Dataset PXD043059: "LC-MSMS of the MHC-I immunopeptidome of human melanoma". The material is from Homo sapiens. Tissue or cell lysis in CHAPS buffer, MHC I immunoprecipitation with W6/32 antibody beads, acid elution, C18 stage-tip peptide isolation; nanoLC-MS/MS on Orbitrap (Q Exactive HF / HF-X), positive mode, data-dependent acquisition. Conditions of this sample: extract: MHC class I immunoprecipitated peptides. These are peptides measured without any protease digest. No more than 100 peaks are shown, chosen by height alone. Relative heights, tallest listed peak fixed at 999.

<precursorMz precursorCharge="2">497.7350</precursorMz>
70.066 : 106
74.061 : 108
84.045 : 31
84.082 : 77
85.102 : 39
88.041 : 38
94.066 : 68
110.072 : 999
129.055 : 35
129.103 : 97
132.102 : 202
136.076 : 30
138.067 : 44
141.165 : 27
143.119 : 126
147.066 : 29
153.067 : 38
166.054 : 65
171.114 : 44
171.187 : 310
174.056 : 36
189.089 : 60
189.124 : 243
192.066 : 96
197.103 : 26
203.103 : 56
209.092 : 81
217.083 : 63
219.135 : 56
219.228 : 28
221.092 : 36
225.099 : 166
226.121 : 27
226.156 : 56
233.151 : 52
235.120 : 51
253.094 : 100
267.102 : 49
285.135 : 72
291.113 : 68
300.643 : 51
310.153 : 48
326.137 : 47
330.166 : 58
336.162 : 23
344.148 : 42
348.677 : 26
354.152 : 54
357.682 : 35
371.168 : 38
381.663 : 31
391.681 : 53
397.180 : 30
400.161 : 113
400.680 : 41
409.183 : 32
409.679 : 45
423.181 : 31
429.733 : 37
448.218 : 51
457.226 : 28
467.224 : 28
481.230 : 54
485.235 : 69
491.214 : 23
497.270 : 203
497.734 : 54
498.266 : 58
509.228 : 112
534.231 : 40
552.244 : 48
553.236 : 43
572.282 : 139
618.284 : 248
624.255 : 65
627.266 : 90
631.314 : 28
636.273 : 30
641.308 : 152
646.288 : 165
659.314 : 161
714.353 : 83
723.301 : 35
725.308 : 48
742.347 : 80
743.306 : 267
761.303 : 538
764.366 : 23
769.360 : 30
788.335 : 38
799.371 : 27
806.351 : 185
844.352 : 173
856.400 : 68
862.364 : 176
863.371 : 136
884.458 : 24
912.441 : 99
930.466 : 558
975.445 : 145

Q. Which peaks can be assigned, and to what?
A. a1 at 74.061 | imm. E-H2O at 84.045 | y1 at 132.102 | y2-H2O at 171.114 | y2 at 189.124 | a2 at 203.103 | y3 at 336.162 | b8-H2O++ at 423.181 | p++ at 497.734 | b5 at 572.282 | b6-H2O at 641.308 | b6 at 659.314 | b7-CH4SO at 742.347 | b7-H2O at 788.335 | b8-CH4SO at 799.371 | b7 at 806.351

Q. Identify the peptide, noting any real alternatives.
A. TERANSM[+15.9949]GL (firm)

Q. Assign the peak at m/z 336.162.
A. Peak at m/z 336.162, assigned y3: the last 3 residues (MGL), charge 1+.

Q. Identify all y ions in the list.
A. y1, y2 and y3.

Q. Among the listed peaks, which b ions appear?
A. b5, b6 and b7.

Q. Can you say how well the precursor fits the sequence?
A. A theoretical m/z of 497.7347 puts the error at +0.5 ppm.